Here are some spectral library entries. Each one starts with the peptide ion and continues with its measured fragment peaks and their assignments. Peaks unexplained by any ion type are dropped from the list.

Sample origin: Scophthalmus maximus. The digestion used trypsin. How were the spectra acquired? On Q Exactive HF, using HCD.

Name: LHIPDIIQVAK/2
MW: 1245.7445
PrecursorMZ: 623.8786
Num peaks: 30
110.071 8 imm. H
129.102 5 y1-18
130.086 2 y1-17
147.113 5 y1
200.140 1 y2-18
201.124 2 y2-17
213.087 1 int(PD)
218.150 3 y2
223.155 14 a2
242.150 1 int(IQ)
251.150 100 b2
317.219 2 y3
326.171 5 int(IPD)
341.221 1 int(IQV)
346.223 2 b3-18
364.234 51 b3
427.265 1 y4-18
428.253 1 y4-17
439.255 4 int(IPDI)
442.268 2 y8^2
445.278 5 y4
558.366 2 y5
666.384 8 int(PDIIQV)
671.446 4 y6
689.395 3 b6
786.471 2 y7
802.483 2 b7
883.525 89 y8
996.608 28 y9
1029.603 1 b9
Match probability: 99%

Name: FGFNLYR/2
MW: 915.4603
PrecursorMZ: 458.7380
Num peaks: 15
120.081 100 imm. F
136.076 5 imm. Y
158.093 2 y1-17
175.119 7 y1
177.102 10 a2
205.097 11 b2
262.118 3 int(FN)
321.157 2 y2-17
338.183 10 y2
356.691 2 y5^2
451.268 8 y3
548.279 3 y4-17
565.309 21 y4
712.375 19 y5
769.398 49 y6
Match probability: 99%

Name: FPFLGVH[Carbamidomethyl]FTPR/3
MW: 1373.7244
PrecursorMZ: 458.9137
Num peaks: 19
120.081 100 imm. F
175.120 7 y1
217.134 32 a2
245.129 11 b2
255.148 8 y2-17
272.176 26 y2
357.688 22 y5^2
373.216 6 y3
407.222 6 y6^2
409.893 51 y10^3
435.734 26 y7^2
492.275 41 y8^2
520.286 20 y4
565.809 62 y9^2
614.337 22 y10^2
714.370 16 y5
813.441 7 y6
870.459 14 y7
983.529 7 y8
Match probability: 90%

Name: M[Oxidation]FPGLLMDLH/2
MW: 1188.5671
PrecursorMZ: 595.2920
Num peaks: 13
110.071 13 imm. H
120.081 44 imm. F
156.077 27 y1
267.116 100 a2
268.166 9 int(PGL)
269.161 15 y2
295.111 19 b2
384.187 7 y3
448.239 28 y8^2
515.226 7 y4
627.317 26 int(PGLLMD)
798.421 12 y7
895.471 61 y8
Match probability: 99%